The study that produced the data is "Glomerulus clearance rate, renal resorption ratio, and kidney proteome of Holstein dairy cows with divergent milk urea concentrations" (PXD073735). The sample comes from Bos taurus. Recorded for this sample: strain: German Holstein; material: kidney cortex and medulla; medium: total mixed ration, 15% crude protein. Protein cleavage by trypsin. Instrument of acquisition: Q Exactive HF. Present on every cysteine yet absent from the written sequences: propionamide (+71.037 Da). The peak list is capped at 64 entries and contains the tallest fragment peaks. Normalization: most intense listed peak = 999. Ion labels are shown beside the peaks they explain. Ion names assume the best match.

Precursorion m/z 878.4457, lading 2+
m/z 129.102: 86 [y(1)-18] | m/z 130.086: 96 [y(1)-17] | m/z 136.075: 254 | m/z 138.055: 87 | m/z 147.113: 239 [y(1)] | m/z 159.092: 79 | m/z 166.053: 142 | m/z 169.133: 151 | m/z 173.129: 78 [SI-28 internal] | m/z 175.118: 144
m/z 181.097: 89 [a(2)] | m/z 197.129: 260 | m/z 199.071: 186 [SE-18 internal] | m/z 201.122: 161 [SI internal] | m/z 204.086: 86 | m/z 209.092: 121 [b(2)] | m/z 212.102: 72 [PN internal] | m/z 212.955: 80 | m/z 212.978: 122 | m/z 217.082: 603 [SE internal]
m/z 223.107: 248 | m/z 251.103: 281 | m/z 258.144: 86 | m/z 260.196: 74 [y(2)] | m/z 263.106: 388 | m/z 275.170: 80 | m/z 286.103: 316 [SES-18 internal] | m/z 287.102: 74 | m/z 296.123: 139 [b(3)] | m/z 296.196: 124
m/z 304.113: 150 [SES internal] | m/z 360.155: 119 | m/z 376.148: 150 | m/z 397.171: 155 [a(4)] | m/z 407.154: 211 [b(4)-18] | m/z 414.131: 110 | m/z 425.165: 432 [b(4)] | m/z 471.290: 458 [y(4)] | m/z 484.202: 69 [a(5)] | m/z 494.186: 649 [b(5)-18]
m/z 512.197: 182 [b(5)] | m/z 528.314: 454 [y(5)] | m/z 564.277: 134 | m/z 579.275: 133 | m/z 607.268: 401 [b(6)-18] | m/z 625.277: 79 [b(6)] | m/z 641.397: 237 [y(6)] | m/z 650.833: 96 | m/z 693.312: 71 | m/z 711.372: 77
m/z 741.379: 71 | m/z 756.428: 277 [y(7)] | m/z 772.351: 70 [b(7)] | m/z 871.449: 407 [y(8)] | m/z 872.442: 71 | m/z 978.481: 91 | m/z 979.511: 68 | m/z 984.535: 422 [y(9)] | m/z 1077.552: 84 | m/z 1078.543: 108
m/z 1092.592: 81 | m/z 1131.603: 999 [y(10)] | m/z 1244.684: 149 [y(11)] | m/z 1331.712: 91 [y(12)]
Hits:
1) [Gln->pyro-Glu]-QPSESIFLDDLGPNLK - almost certain, 99%
Theoretical neutral mass: 1754.8727 Da
Cleavages seen: 13 of 15
Neutral mass: 1754.877 Da
Order taken from the database: Q1-P2, P13-N14